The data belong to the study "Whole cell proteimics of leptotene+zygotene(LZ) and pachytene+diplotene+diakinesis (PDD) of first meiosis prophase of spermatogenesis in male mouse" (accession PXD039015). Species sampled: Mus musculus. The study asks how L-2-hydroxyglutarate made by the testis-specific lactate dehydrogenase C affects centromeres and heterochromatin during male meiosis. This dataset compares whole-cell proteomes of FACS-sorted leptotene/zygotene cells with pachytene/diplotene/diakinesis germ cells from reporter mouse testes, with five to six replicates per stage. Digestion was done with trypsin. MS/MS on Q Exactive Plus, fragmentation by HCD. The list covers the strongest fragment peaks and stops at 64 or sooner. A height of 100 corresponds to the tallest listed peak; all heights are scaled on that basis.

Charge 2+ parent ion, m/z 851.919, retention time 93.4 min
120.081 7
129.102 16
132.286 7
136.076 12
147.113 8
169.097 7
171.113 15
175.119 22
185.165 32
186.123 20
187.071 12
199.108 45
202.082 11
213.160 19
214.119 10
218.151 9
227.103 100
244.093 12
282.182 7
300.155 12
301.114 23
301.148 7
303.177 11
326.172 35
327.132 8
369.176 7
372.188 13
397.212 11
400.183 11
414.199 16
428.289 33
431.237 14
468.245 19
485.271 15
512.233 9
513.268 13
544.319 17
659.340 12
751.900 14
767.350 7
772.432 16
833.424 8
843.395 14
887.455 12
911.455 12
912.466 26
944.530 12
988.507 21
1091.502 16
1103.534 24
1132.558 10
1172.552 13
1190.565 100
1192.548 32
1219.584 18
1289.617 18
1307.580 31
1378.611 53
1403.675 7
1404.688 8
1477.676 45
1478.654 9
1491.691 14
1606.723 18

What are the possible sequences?
#1 IGENVSDTDLDLQQR [99%]

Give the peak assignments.
y1 (175.119), y2 (303.177), y3 (431.237), y4 (544.319), y6 (772.432), y7 (887.455), y8 (988.507), y9 (1103.534), y10 (1190.565), y12 (1403.675), b2 (171.113), b3 (300.155), b4 (414.199), b5 (513.268), y10-18 (1172.552), a5 (485.271), parent-17^2+ (843.395), int. GEN (301.114), int. NVS (301.148), int. GENV (400.183), y12 M+1 (1404.688)